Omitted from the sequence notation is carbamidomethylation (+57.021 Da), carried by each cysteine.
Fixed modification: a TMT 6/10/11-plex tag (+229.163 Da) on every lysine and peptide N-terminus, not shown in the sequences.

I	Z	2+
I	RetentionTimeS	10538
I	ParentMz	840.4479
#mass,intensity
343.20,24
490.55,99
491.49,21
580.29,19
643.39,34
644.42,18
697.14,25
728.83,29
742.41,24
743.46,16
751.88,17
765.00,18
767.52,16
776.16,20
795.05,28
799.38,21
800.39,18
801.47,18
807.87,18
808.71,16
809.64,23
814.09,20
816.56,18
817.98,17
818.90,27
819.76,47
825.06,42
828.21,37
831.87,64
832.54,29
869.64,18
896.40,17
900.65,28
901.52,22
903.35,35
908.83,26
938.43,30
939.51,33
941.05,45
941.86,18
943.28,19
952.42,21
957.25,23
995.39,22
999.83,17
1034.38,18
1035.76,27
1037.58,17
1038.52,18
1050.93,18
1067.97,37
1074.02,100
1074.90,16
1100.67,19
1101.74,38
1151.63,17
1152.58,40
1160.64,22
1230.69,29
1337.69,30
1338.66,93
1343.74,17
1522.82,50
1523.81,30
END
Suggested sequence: IWNVGTAEELYR
Posterior probability: 0.80
Fragment ions:
ion	m/z
b1	343.20
y4	580.29
b3	643.39
b3 13C	644.42
b4	742.41
b5	799.38
precursor-H2O++	831.87
b6	900.65
y8	938.43
y9	1037.58
b8	1100.67
y10	1151.63
y11	1337.69

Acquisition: Sample origin: Rattus norvegicus. Proteins were proteolysed with trypsin. Fragment spectra were generated by CID and measured on Orbitrap Fusion Lumos. The fragment scans are low resolution (about ±0.5 m/z).